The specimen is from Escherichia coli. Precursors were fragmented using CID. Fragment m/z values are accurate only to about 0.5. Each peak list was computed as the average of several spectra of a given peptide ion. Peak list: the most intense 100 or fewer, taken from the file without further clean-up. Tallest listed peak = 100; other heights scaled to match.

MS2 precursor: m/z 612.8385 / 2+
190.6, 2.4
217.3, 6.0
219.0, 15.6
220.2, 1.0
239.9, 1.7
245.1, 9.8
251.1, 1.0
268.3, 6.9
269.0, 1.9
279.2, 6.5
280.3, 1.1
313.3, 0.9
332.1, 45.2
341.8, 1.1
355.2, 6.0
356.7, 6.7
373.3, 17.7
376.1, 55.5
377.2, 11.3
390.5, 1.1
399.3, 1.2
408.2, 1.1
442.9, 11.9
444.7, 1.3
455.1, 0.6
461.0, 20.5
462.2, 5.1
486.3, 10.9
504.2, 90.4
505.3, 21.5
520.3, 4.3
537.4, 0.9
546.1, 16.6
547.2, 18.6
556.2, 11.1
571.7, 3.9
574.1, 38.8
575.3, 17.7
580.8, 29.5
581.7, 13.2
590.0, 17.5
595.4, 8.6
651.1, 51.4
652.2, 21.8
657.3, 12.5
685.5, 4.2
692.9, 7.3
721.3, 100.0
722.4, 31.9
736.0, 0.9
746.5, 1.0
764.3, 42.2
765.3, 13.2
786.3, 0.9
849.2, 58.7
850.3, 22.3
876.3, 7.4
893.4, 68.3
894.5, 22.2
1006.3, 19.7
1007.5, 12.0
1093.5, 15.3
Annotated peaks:
721.3 b6+
504.2 y4+
893.4 y7+
849.2 b7+
376.1 y3+
651.1 y5+
332.1 b3+
764.3 y6+
574.1 b5+
722.4 b6+ iso1
850.3 b7+ iso1
894.5 y7+ iso1
652.2 y5+ iso1
505.3 y4+ iso1
461.0 b4+
1006.3 y8+
547.2 b9++
219.0 b2+
1093.5 b9+
765.3 y6+ iso1
442.9 b4-H2O+
377.2 y3+ iso1
556.2 b5-H2O+
486.3 y4-H2O+
876.3 y7-NH3+
279.2 y2+
Proposed sequence: M[+15.9949]ALELFKPFI
Assignment confidence: 0.99
Molecular formula: C60H93N11O14S | Intensity explained: 79% | Bonds covered: 8 of 9 | Source protein: DNA-directed RNA polymerase subunit beta' (rpoC, P0A8T7) | Position in protein: 372-381 | Protein's organism: Escherichia coli | Order taken from the database: M1-A2